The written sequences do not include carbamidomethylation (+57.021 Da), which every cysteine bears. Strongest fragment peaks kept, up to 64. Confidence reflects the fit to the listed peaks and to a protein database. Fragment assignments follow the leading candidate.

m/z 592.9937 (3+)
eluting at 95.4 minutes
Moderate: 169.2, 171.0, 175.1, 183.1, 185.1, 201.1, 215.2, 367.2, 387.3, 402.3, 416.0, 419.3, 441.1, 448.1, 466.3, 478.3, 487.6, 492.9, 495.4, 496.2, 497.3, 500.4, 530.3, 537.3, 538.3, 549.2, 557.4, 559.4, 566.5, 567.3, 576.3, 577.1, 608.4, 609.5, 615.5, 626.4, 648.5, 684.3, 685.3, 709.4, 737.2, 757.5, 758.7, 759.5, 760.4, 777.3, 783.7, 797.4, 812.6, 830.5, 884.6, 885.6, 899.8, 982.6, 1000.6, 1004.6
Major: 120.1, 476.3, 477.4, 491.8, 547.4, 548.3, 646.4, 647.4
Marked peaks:
immonium F 120.1
y1 175.1
y3-17 402.3
b8^2+ 416.0
y3 419.3
y4 476.3
y4 iso1 477.4
b5-18 495.4
y5-17 530.3
y5 547.4
y5 iso1 548.3
b11^2+ 566.5
y11^2+ 576.3
b6-18 608.4
b6 626.4
y6 646.4
y6 iso1 647.4
y7 759.5
b8 830.5
y10 1004.6
Peptide call: QSPVTLFGSTLVAGPFR, firm
Precursor mass error: +1.3 ppm | Intensity explained: 50% | Backbone bonds with an ion: 9 of 16 | Protein match: Uncharacterized protein (TGME49_272000, S8GJ76) | Protein's organism: Toxoplasma gondii | Precursor neutral mass: 1775.959 Da

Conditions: The material is from Toxoplasma gondii. The enzyme used for digestion was trypsin. MS instrument: Orbitrap Eclipse. Fragments were measured at unit resolution, so match them within 0.5 m/z.